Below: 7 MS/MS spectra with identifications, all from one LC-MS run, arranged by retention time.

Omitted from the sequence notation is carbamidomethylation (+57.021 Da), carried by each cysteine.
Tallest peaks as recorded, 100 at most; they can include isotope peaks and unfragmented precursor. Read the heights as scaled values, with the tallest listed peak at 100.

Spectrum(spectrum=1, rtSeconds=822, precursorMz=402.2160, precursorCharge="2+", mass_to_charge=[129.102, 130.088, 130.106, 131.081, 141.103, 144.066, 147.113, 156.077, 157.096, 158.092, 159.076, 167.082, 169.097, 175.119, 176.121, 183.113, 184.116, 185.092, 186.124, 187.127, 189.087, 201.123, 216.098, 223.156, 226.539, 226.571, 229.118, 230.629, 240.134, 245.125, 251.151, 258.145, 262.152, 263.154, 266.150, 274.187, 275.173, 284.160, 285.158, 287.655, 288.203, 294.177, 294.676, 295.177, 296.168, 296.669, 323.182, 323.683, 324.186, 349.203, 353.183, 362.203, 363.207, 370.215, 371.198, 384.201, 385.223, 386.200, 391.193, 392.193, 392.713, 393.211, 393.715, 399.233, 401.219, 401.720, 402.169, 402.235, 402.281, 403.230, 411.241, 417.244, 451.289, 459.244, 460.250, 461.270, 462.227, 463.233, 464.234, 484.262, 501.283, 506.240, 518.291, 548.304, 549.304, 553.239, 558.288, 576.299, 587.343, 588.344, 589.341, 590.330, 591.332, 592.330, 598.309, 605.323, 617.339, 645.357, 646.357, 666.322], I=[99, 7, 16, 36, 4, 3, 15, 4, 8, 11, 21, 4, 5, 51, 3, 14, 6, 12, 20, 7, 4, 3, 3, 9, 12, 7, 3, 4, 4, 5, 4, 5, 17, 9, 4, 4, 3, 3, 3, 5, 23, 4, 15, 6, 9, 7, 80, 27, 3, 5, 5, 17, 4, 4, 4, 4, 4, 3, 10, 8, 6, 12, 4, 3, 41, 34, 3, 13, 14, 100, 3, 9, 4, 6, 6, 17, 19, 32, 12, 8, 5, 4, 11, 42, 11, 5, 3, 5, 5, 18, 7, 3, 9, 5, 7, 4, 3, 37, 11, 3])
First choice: GTPSVSQK (99%)
Precursor mass error: -1.3 ppm | Explained intensity: 38% | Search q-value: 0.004
Fragment assignments: 129.102 is y1-H2O; 130.088 is y1-NH3; 130.106 is y1-H2O isotope; 131.081 is a2; 147.113 is y1; 159.076 is b2; 258.145 is y2-NH3; 266.150 is int PSV-H2O; 275.173 is y2; 284.160 is int PSV; 323.182 is y6(2+); 323.683 is y6(2+) isotope; 324.186 is y6(2+) 2nd isotope; 362.203 is y3; 363.207 is y3 isotope; 393.211 is parent-H2O(2+); 393.715 is parent-H2O(2+) isotope; 461.270 is y4; 548.304 is y5; 549.304 is y5 isotope; 645.357 is y6; 646.357 is y6 isotope

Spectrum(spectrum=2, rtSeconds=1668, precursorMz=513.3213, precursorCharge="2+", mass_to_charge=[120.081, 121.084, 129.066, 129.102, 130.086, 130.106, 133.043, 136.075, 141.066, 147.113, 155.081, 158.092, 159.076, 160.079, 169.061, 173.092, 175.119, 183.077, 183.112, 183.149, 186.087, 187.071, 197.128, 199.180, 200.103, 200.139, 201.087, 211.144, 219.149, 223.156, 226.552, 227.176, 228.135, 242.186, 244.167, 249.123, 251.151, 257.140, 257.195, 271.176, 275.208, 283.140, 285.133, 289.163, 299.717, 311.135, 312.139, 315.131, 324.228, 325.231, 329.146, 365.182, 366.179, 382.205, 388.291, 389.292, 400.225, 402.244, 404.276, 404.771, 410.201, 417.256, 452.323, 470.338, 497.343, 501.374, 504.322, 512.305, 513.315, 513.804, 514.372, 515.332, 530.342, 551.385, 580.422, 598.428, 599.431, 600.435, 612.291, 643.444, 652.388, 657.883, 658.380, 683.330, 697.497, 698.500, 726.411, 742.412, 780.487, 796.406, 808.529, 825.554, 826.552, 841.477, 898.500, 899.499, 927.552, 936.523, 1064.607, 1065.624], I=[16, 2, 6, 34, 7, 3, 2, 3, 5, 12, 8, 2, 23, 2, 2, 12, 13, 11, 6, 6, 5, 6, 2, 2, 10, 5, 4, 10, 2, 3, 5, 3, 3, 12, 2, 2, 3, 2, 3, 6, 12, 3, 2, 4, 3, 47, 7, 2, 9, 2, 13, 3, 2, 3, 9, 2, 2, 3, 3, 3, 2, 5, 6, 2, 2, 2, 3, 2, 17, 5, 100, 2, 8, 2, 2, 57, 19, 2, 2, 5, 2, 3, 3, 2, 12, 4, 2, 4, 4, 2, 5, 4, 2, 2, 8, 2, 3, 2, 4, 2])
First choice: EAQVPILKK (99%)
Precursor mass error: -0.0 ppm | Explained intensity: 43% | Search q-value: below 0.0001
Fragment assignments: 129.102 is y1-H2O; 130.086 is y1-NH3; 130.106 is y1-H2O isotope; 147.113 is y1; 173.092 is a2; 183.077 is b2-H2O; 201.087 is b2; 257.195 is y2-H2O; 275.208 is y2; 299.717 is y5(2+); 311.135 is b3-H2O; 312.139 is b3-H2O isotope; 324.228 is int PIL; 325.231 is int PIL isotope; 329.146 is b3; 388.291 is y3; 389.292 is y3 isotope; 404.771 is y7-NH3(2+); 410.201 is b4-H2O; 452.323 is int PILK; 501.374 is y4; 598.428 is y5; 599.431 is y5 isotope; 600.435 is y5 2nd isotope; 697.497 is y6; 698.500 is y6 isotope; 808.529 is y7-NH3; 825.554 is y7; 826.552 is y7 isotope

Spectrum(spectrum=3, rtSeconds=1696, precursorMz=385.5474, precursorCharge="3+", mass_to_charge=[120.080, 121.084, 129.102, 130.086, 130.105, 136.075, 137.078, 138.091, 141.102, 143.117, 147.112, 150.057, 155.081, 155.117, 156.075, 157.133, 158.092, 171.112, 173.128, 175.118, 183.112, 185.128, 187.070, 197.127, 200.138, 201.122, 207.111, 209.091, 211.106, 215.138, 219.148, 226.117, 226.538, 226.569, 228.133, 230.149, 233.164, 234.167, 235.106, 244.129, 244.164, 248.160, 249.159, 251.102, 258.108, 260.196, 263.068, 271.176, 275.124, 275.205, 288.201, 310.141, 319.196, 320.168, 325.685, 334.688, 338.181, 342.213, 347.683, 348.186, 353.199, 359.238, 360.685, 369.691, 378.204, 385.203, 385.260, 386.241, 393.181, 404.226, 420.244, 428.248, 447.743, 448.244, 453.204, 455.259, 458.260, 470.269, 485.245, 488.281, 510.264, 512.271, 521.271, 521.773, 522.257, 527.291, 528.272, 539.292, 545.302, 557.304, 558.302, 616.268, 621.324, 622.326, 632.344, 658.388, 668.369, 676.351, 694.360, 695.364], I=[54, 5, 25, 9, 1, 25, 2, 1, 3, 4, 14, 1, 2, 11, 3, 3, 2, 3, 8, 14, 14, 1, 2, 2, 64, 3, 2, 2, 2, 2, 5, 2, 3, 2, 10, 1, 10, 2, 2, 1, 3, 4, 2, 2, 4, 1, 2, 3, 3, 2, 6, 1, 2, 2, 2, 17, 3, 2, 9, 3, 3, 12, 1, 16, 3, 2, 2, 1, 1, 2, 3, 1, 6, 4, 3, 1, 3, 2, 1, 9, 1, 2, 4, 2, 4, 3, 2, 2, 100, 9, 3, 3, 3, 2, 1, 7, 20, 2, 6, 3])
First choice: LFSIHHTATK (99%)
Precursor mass error: -3.5 ppm | Explained intensity: 29% | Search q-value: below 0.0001
Fragment assignments: 120.080 is imm. F; 121.084 is imm. F isotope; 129.102 is y1-H2O; 130.086 is y1-NH3; 130.105 is y1-H2O isotope; 147.112 is y1; 230.149 is y2-H2O; 233.164 is a2; 234.167 is a2 isotope; 248.160 is y2; 319.196 is y3; 320.168 is int SIH-H2O; 338.181 is int SIH; 347.683 is y6(2+); 348.186 is y6(2+) isotope; 404.226 is y7(2+); 420.244 is y4; 447.743 is y8(2+); 448.244 is y8(2+) isotope; 512.271 is y9-H2O(2+); 521.271 is y9(2+); 521.773 is y9(2+) isotope; 539.292 is y5-H2O; 557.304 is y5; 558.302 is y5 isotope; 676.351 is y6-H2O; 694.360 is y6; 695.364 is y6 isotope

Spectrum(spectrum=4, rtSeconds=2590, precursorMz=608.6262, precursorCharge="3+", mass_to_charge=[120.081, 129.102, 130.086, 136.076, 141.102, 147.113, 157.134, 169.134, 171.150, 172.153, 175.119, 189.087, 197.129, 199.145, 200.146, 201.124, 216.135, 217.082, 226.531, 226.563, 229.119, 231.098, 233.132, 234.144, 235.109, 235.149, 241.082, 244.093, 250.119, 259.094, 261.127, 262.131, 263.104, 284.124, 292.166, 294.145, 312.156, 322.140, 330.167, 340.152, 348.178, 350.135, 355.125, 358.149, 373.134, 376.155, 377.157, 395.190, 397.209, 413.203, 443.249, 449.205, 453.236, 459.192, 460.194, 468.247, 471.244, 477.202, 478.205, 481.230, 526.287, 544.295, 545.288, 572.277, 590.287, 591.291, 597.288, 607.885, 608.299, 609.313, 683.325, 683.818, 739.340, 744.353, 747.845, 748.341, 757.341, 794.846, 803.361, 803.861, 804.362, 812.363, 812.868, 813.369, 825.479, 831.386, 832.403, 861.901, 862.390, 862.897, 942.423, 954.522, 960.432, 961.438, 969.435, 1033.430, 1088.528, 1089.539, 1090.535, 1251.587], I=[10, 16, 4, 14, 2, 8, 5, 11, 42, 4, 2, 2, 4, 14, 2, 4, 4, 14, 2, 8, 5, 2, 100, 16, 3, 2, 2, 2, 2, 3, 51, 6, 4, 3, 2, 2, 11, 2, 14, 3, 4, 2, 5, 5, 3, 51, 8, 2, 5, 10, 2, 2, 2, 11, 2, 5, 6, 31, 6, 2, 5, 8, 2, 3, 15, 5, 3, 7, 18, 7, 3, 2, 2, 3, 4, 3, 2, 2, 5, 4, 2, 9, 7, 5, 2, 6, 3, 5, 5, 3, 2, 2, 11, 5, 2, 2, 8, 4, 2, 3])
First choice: VVEENYKESFEAYSK selected as M+2 (99%)
Explained intensity: 33% | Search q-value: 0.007
Fragment assignments: 120.081 is imm. F; 129.102 is y1-H2O; 130.086 is y1-NH3; 136.076 is imm. Y; 147.113 is y1; 171.150 is a2; 172.153 is a2 isotope; 199.145 is b2; 200.146 is b2 isotope; 216.135 is y2-H2O; 234.144 is y2; 235.149 is y2 isotope; 322.140 is int AYS; 355.125 is int EEN-H2O; 373.134 is int EEN; 397.209 is y3; 468.247 is y4; 597.288 is y5; 683.325 is y11(2+); 744.353 is y6; 747.845 is y12(2+); 748.341 is y12(2+) isotope; 803.361 is y13-H2O(2+); 803.861 is y13-H2O(2+) isotope; 804.362 is y13-H2O(2+) 2nd isotope; 812.363 is y13(2+); 812.868 is y13(2+) isotope; 813.369 is y13(2+) 2nd isotope; 831.386 is y7; 861.901 is y14(2+); 942.423 is y8-H2O; 960.432 is y8; 961.438 is y8 isotope; 1088.528 is y9; 1089.539 is y9 isotope; 1090.535 is y9 2nd isotope; 1251.587 is y10

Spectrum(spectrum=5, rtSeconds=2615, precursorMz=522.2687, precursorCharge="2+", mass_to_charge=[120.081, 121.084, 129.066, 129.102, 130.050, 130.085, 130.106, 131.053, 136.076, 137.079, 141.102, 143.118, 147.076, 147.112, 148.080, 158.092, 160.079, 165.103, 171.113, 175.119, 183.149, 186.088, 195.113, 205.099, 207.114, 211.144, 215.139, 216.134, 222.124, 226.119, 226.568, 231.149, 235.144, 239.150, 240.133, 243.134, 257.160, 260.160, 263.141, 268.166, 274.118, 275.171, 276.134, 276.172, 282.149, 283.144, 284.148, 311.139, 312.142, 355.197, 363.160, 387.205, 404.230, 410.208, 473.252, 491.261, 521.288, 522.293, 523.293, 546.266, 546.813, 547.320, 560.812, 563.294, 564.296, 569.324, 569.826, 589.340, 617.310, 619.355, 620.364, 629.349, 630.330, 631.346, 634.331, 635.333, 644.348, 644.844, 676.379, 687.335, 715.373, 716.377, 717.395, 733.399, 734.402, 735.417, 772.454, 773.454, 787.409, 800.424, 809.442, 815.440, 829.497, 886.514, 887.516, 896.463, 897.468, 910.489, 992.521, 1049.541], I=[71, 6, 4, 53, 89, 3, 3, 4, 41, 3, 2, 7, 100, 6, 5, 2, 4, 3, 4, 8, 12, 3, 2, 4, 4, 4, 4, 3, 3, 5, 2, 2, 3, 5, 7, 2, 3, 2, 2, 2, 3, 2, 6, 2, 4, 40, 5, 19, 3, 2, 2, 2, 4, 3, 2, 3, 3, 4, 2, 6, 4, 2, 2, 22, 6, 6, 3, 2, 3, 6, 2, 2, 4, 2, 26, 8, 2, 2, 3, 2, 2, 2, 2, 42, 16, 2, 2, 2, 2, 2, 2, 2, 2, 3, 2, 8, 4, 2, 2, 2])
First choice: FYVAPQYR (98%)
Precursor mass error: -0.7 ppm | Explained intensity: 42% | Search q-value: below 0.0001
Fragment assignments: 120.081 is imm. F; 121.084 is imm. F isotope; 136.076 is imm. Y; 137.079 is imm. Y isotope; 158.092 is y1-NH3; 175.119 is y1; 268.166 is int VAP; 282.149 is y4(2+); 283.144 is a2; 284.148 is a2 isotope; 311.139 is b2; 312.142 is b2 isotope; 410.208 is b3; 546.266 is y4-NH3; 563.294 is y4; 564.296 is y4 isotope; 617.310 is y5-NH3; 634.331 is y5; 635.333 is y5 isotope; 733.399 is y6; 734.402 is y6 isotope; 896.463 is y7; 897.468 is y7 isotope

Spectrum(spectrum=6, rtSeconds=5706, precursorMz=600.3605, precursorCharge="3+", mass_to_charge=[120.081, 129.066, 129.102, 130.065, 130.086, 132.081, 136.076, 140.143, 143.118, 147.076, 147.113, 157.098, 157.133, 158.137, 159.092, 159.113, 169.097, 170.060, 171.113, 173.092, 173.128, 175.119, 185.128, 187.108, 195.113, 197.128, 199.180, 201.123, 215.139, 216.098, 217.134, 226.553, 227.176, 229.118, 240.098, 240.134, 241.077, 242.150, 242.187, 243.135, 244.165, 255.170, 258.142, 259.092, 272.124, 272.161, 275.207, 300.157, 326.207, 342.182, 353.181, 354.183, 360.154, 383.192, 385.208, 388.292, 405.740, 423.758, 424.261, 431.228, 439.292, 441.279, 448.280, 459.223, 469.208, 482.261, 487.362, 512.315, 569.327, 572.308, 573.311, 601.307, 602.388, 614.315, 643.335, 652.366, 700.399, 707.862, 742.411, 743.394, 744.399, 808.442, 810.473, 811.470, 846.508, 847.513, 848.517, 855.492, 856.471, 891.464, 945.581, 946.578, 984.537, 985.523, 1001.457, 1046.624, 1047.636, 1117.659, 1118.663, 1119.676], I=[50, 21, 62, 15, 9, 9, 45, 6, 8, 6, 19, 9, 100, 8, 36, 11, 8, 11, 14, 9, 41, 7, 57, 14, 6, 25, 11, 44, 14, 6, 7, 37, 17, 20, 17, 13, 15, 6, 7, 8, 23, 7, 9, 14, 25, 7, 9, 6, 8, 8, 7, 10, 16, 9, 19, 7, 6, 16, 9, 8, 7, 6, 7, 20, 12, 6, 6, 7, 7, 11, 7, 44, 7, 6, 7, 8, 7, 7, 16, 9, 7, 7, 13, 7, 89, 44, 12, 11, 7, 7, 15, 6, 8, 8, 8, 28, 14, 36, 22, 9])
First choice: ALIGVDIATVPFDVLKK (99%)
Precursor mass error: -0.4 ppm | Explained intensity: 47% | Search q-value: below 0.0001
Fragment assignments: 120.081 is imm. F; 129.102 is y1-H2O; 130.086 is y1-NH3; 147.113 is y1; 157.133 is a2; 158.137 is a2 isotope; 185.128 is b2; 272.124 is int GVD; 272.161 is int ATV; 275.207 is y2; 300.157 is int DIA; 360.154 is int PFD; 385.208 is int IGVD; 388.292 is y3; 423.758 is y7(2+); 424.261 is y7(2+) isotope; 459.223 is int VPFD; 487.362 is y4; 569.327 is b6; 572.308 is int PFDVL; 573.311 is int PFDVL isotope; 602.388 is y5; 700.399 is int PFDVLK; 846.508 is y7; 847.513 is y7 isotope; 848.517 is y7 2nd isotope; 945.581 is y8; 946.578 is y8 isotope; 1046.624 is y9; 1047.636 is y9 isotope; 1117.659 is y10; 1118.663 is y10 isotope; 1119.676 is y10 2nd isotope

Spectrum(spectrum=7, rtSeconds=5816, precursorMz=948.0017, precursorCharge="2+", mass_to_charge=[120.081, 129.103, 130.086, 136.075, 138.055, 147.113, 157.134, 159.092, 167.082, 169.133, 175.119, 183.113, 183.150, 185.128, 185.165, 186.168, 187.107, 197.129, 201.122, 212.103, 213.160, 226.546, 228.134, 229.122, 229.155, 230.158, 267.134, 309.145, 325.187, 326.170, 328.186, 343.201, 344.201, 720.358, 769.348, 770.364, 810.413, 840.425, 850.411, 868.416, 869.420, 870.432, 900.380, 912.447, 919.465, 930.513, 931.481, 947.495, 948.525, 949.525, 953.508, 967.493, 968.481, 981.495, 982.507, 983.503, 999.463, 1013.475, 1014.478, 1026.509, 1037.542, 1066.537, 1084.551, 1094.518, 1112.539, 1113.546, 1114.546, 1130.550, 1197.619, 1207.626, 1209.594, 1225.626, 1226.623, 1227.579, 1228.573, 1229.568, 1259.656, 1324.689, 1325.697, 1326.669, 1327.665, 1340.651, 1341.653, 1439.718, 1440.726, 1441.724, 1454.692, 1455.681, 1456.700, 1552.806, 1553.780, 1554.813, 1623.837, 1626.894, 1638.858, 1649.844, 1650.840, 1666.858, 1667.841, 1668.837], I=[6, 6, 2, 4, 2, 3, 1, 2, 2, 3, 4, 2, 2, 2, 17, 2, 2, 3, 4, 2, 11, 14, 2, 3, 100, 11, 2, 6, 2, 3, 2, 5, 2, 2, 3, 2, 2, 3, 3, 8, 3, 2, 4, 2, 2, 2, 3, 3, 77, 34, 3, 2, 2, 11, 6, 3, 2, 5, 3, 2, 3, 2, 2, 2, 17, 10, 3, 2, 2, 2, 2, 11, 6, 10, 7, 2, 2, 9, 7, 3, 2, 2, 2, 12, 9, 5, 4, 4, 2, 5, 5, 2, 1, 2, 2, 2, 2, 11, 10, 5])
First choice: IVSGGTDTHLMLVDLNPL (99%)
Precursor mass error: +1.0 ppm | Explained intensity: 50% | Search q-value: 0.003
Fragment assignments: 185.165 is a2; 186.168 is a2 isotope; 187.107 is int VS; 212.103 is int NP; 213.160 is b2; 228.134 is int LN; 229.155 is y2; 230.158 is y2 isotope; 325.187 is y3-H2O; 326.170 is y3-NH3; 328.186 is int LVD; 343.201 is y3; 344.201 is int MLV; 720.358 is b14(2+); 840.425 is a9; 850.411 is b9-H2O; 868.416 is b9; 869.420 is b9 isotope; 953.508 is a10; 981.495 is b10; 982.507 is b10 isotope; 983.503 is b10 2nd isotope; 1084.551 is a11; 1112.539 is b11; 1113.546 is b11 isotope; 1114.546 is b11 2nd isotope; 1225.626 is b12; 1226.623 is b12 isotope; 1324.689 is b13; 1325.697 is b13 isotope; 1439.718 is b14; 1440.726 is b14 isotope; 1441.724 is b14 2nd isotope; 1552.806 is b15; 1638.858 is a16; 1666.858 is b16

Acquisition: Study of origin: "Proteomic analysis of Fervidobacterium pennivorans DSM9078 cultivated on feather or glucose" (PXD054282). The biological material was derived from Fervidobacterium pennivorans DSM 9078. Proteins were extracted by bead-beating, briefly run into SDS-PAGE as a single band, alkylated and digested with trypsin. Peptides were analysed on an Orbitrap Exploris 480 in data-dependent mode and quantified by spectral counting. Recorded for this sample: strain: DSM 9078; genome: CP003260. enzyme=trypsin. Instrument used: Orbitrap Exploris 480.